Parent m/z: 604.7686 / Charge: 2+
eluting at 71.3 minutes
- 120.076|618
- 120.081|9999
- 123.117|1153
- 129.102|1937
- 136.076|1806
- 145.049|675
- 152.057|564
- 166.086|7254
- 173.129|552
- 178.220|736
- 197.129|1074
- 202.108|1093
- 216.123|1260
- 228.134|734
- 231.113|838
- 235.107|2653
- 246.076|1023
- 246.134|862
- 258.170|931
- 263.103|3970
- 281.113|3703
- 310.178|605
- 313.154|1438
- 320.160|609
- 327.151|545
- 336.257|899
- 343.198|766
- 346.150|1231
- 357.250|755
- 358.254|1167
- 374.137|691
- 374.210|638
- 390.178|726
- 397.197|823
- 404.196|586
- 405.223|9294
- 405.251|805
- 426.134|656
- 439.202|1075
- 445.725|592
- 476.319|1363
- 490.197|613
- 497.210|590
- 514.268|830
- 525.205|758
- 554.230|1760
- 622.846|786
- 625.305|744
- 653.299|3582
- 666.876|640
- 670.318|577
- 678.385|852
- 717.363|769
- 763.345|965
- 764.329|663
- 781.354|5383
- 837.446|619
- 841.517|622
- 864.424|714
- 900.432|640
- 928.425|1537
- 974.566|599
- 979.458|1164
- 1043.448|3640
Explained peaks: y1 +F = 166.086, y2 +D = 281.113, b3 +KYM[Oxidation] = 439.202, b4 +D = 554.230, b5 +V = 653.299, b5++ = 327.151, b6 +Q = 781.354, b7 +F = 928.425, b8 +D = 1043.448, y2-H2O = 263.103, b6-H2O = 763.345, b6-NH3 = 764.329, b7-CH4SO = 864.424, b8-CH4SO = 979.458, a5 = 625.305, a7 = 900.432, int VQ = 228.134, int YM[Oxidation]D = 426.134, int M[Oxidation]DVQ = 490.197, int YM[Oxidation]DV = 525.205, immonium F = 120.081, immonium Y = 136.076
Putative IDs:
  KYM[Oxidation]DVQFDF | secure, 98%
Modified residues: oxidation on M3; Calculated monoisotopic mass: 1207.5220 Da; Precursor error: +0.6 ppm; Matched intensity: 53%; Bonds covered: 6 of 8; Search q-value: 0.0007; Taxon: Homo sapiens; Measured neutral mass: 1207.523 Da; Order taken from the database: K1-M3

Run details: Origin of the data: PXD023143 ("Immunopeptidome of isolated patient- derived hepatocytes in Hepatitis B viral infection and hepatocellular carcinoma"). Sampled organism(s): Homo sapiens. The sample: extract: HLA-I bound peptides (immunoprecipitation). The analysis was done without digesting the sample with a protease. Which instrument and fragmentation? Orbitrap Fusion Lumos and HCD.